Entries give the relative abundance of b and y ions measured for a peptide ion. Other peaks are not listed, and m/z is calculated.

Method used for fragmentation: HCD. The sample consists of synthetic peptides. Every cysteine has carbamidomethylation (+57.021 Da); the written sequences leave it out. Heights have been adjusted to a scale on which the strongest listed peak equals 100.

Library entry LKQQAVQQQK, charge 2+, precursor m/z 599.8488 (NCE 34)
<peaks>
	147.113 [35] <y(1)>
	242.186 [100] <b(2)>
	275.171 [28] <y(2)>
	403.230 [34] <y(3)>
	531.289 [45] <y(4)>
	543.307 [37] <y(9)^2>
	630.357 [29] <y(5)>
	701.394 [95] <y(6)>
	829.453 [91] <y(7)>
	957.511 [97] <y(8)>
</peaks>

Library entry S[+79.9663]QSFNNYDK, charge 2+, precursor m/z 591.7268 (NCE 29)
<peaks>
	147.113 [52] <y(1)>
	262.140 [50] <y(2)>
	296.064 [15] <b(2)>
	425.203 [30] <y(3)>
	539.246 [35] <y(4)>
	653.289 [79] <y(5)>
	800.357 [94] <y(6)>
	887.389 [100] <y(7)>
</peaks>

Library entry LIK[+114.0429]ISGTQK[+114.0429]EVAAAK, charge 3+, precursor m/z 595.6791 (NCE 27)
<peaks>
	147.113 [8] <y(1)>
	218.150 [10] <y(2)>
	227.175 [16] <b(2)>
	289.187 [10] <y(3)>
	360.224 [12] <y(4)>
	415.740 [7] <y(7)^2>
	459.293 [9] <y(5)>
	469.313 [17] <b(3)>
	479.769 [5] <y(8)^2>
	530.293 [6] <y(9)^2>
	558.804 [7] <y(10)^2>
	582.397 [5] <b(4)>
	588.335 [20] <y(6)>
	599.351 [3] <b(9)^2>
	602.320 [18] <y(11)^2>
	658.862 [22] <y(12)^2>
	663.872 [2] <b(10)^2>
	669.429 [2] <b(5)>
	713.407 [1] <b(11)^2>
	726.451 [2] <b(6)>
	779.931 [100] <y(13)^2>
	827.499 [6] <b(7)>
	830.473 [17] <y(7)>
	836.473 [14] <y(14)^2>
	955.557 [3] <b(8)>
	958.532 [3] <y(8)>
	1059.579 [1] <y(9)>
	1116.601 [5] <y(10)>
	1203.633 [15] <y(11)>
	1316.717 [2] <y(12)>
</peaks>

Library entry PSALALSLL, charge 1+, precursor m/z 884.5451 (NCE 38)
<peaks>
	185.092 [27] <b(2)>
	245.186 [3] <y(2)>
	256.129 [100] <b(3)>
	369.213 [51] <b(4)>
	440.250 [37] <b(5)>
	553.334 [5] <b(6)>
	640.366 [2] <b(7)>
</peaks>

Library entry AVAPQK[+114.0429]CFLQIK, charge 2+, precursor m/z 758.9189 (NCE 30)
<peaks>
	147.113 [8] <y(1)>
	171.113 [21] <b(2)>
	242.150 [7] <b(3)>
	260.197 [9] <y(2)>
	388.255 [5] <y(3)>
	501.340 [3] <y(4)>
	508.753 [3] <b(8)^2>
	565.295 [1] <b(9)^2>
	589.821 [2] <y(8)^2>
	629.324 [1] <b(10)^2>
	638.348 [100] <y(9)^2>
	648.408 [3] <y(5)>
	673.866 [30] <y(10)^2>
	808.439 [9] <y(6)>
	1016.498 [6] <b(8)>
	1050.576 [9] <y(7)>
	1129.582 [4] <b(9)>
	1178.635 [3] <y(8)>
	1275.688 [14] <y(9)>
	1346.725 [3] <y(10)>
</peaks>

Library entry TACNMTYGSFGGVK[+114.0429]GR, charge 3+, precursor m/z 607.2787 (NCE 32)
<peaks>
	173.092 [15] <b(2)>
	175.119 [7] <y(1)>
	232.140 [15] <y(2)>
	287.177 [7] <y(4)^2>
	315.688 [5] <y(5)^2>
	333.123 [3] <b(3)>
	344.198 [7] <y(6)^2>
	417.733 [7] <y(7)^2>
	447.166 [5] <b(4)>
	461.249 [8] <y(8)^2>
	474.278 [29] <y(3)>
	489.759 [3] <y(9)^2>
	571.291 [4] <y(10)^2>
	573.347 [15] <y(4)>
	578.206 [6] <b(5)>
	621.815 [4] <y(11)^2>
	630.368 [33] <y(5)>
	679.254 [6] <b(6)>
	687.390 [100] <y(6)>
	834.458 [29] <y(7)>
	921.490 [19] <y(8)>
	978.512 [44] <y(9)>
	1141.575 [23] <y(10)>
	1242.623 [14] <y(11)>
	1373.663 [2] <y(12)>
</peaks>

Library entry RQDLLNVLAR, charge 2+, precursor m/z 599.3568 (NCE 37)
<peaks>
	175.119 [100] <y(1)>
	246.156 [10] <y(2)>
	285.167 [9] <b(2)>
	313.685 [6] <b(5)^2>
	343.221 [1] <y(6)^2>
	359.240 [8] <y(3)>
	370.706 [7] <b(6)^2>
	400.194 [62] <b(3)>
	420.240 [7] <b(7)^2>
	458.309 [7] <y(4)>
	512.301 [3] <b(9)^2>
	513.278 [20] <b(4)>
	572.352 [12] <y(5)>
	626.362 [20] <b(5)>
	685.436 [14] <y(6)>
	740.405 [56] <b(6)>
	798.520 [51] <y(7)>
	839.473 [34] <b(7)>
	913.547 [23] <y(8)>
	952.557 [16] <b(8)>
	1023.595 [13] <b(9)>
	1041.605 [26] <y(9)>
</peaks>

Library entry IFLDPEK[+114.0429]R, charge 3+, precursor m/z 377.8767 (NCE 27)
<peaks>
	175.119 [6] <y(1)>
	261.160 [42] <b(2)>
	322.180 [100] <y(4)^2>
	374.244 [2] <b(3)>
	379.693 [7] <y(5)^2>
	417.257 [27] <y(2)>
	436.235 [2] <y(6)^2>
	489.271 [10] <b(4)>
	509.769 [2] <y(7)^2>
	546.299 [19] <y(3)>
	586.324 [19] <b(5)>
	643.352 [92] <y(4)>
	758.379 [41] <y(5)>
	871.463 [5] <y(6)>
</peaks>